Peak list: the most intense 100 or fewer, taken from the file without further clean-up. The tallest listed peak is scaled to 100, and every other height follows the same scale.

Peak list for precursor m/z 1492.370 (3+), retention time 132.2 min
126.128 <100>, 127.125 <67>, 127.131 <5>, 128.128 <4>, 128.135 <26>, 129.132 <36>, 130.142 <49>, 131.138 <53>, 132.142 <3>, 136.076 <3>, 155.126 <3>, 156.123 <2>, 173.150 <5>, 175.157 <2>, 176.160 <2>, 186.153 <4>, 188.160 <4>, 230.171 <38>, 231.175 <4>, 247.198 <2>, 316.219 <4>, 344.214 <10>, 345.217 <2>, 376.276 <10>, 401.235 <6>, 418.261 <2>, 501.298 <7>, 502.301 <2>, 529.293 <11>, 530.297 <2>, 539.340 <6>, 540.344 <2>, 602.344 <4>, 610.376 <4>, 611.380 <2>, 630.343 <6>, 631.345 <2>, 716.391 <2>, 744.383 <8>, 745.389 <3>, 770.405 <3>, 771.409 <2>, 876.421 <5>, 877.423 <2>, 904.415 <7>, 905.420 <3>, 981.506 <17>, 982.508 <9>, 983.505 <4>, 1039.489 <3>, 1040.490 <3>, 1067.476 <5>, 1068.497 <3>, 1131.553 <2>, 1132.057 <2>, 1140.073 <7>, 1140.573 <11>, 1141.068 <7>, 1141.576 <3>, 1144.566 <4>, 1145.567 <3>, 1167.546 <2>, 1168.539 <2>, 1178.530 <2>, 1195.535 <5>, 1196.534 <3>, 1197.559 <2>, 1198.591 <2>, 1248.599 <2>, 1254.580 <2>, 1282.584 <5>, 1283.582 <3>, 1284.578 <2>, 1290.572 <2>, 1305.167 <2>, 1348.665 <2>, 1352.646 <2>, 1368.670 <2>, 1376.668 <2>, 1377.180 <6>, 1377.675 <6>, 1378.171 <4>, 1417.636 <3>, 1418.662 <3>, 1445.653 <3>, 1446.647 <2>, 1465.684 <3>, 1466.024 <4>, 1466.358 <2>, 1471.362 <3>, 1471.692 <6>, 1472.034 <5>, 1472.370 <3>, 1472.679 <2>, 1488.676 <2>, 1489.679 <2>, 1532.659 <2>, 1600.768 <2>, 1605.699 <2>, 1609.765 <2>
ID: [+229.1629]-NGQTNC[+57.0215]YQSYSTM[+15.9949]SITDC[+57.0215]RETGSSK[+229.1629]YPNC[+57.0215]AYK[+229.1629]
ID confidence: 0.90
Share of listed intensity explained: 86% | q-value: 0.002 | Protein: Ribonuclease pancreatic (RNASE1, P61823) | Location: 93-124 | Organism: Bos taurus | Precursor neutral mass: 4474.088 Da | Stretches of unproven order: T12-D17, C18-K25, P27-N28
Identified fragments: tag reporter (126.128) | tag reporter (127.125) | tag reporter (127.131) | tag reporter (128.128) | tag reporter (128.135) | tag reporter (129.132) | tag reporter (130.142) | tag reporter (131.138) | tag reporter 13C (132.142) | immonium Y (136.076) | cleaved tag (230.171) | cleaved tag 13C (231.175) | a1 (316.219) | b1 (344.214) | b1 13C (345.217) | y1 (376.276) | b2 (401.235) | a3 (501.298) | a3 13C (502.301) | b3 (529.293) | b3 13C (530.297) | y2 (539.340) | y2 13C (540.344) | a4 (602.344) | y3 (610.376) | y3 13C (611.380) | b4 (630.343) | b4 13C (631.345) | a5 (716.391) | b5 (744.383) | b5 13C (745.389) | y4 (770.405) | y4 13C (771.409) | a6 (876.421) | a6 13C (877.423) | b6 (904.415) | b6 13C (905.420) | y6 (981.506) | y6 13C (982.508) | y6 13C2 (983.505) | a7 (1039.489) | a7 13C (1040.490) | b7 (1067.476) | y15-NH3++ (1131.553) | y15-NH3++ 13C (1132.057) | y15++ (1140.073) | y15++ 13C (1140.573) | y15++ 13C2 (1141.068) | y15++ 13C3 (1141.576) | y7 (1144.566) | y7 13C (1145.567) | a8 (1167.546) | a8 13C (1168.539) | b8 (1195.535) | b8 13C (1196.534) | a9 (1254.580) | b9 (1282.584) | b9 13C (1283.582) | b9 13C2 (1284.578) | a10 (1417.636) | b10 (1445.653) | b10 13C (1446.647) | b11 (1532.659)

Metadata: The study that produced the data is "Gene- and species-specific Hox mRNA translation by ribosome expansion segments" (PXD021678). The sample under study is from Mus musculus. Conditions of this sample: strain: C3H/10T1/2; material: cell lysate; extract: 4xS1m aptamer RNA pulldown, RNase A eluate. The protease used was trypsin. Fragmentation: HCD; instrument: LTQ Orbitrap Elite.